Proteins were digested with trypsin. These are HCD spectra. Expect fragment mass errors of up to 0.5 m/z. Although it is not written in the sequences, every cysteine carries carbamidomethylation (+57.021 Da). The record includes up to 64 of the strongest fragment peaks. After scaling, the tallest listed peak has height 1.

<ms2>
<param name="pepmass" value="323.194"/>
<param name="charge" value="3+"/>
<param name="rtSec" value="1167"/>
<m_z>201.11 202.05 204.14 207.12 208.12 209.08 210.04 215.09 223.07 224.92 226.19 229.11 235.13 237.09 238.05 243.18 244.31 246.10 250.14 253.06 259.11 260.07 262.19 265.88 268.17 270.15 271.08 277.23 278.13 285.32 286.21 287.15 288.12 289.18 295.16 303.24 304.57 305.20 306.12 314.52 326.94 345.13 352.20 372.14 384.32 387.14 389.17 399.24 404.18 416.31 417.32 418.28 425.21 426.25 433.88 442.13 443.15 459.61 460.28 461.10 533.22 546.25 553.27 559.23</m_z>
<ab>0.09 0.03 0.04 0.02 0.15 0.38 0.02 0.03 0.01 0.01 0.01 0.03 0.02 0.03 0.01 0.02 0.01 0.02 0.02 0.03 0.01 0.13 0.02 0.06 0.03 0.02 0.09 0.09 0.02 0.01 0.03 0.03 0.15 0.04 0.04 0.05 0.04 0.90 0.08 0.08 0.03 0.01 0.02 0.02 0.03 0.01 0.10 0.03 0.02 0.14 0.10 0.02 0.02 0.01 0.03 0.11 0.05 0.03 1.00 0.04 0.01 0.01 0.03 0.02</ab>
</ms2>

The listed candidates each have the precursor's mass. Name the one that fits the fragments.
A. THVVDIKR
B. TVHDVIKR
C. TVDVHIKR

C, peptide TVDVHIKR.

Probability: 0.99
Marked peaks: 209.08 = y(3)²⁺, 208.12 = b(4)²⁺, 288.12 = a(3), 416.31 = y(3), 201.11 = b(2), 303.24 = y(2), 553.27 = y(4)